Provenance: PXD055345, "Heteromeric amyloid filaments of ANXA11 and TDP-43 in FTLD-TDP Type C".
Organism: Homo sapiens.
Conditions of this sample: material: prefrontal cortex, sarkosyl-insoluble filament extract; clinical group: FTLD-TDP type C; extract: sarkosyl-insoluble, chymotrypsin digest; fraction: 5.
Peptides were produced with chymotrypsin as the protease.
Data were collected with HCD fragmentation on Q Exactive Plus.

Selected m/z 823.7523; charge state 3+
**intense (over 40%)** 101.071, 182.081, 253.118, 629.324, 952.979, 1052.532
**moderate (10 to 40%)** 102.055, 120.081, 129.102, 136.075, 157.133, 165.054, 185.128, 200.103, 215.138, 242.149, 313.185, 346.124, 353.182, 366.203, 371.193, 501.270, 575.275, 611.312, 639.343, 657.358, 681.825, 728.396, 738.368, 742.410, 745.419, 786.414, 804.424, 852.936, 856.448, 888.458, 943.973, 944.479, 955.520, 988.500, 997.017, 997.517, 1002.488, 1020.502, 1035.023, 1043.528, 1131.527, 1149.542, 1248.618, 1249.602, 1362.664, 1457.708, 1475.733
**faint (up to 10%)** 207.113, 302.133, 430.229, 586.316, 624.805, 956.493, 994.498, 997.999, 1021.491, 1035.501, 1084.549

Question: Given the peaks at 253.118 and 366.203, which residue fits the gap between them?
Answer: For a gap of 113.085, the match is leucine or isoleucine (L/I), with residue mass 113.084.

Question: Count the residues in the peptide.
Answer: The peptide is 22 residues long.

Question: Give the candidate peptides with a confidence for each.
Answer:
* ELQKSAFSEEVNIKTAEAQLAY [0.99]

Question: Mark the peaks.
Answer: 182.081: y1 | 1052.532: b19(2+) | 253.118: y2 | 101.071: immonium Q | 952.979: b17(2+) | 136.075: immonium Y | 1475.733: b13 | 575.275: b10(2+) | 185.128: internal-LA | 988.500: b18(2+) | 1149.542: b10 | 1043.528: b19-H2O(2+) | 200.103: internal-AQ | 102.055: a1 | 1248.618: b11 | 657.358: b6 | 804.424: b7 | 786.414: b7-H2O | 157.133: internal-LA-CO | 1020.502: b9 | 353.182: b3-H2O | 944.479: b17-NH3(2+) | 639.343: b6-H2O | 215.138: a2 | 120.081: immonium F | 366.203: y3 | 1362.664: b12 | 681.825: b12(2+) | 888.458: b16(2+) | 943.973: b17-H2O(2+) | 852.936: b15(2+) | 1457.708: b13-H2O | 313.185: internal-AQL | 738.368: b13(2+) | 1002.488: b9-H2O | 1131.527: b10-H2O | 346.124: internal-SEE | 242.149: internal-LQ | 371.193: b3 | 302.133: internal-TAE | 430.229: internal-KTAE | 586.316: b5 | 624.805: b11(2+)

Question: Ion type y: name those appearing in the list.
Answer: y1, y2 and y3.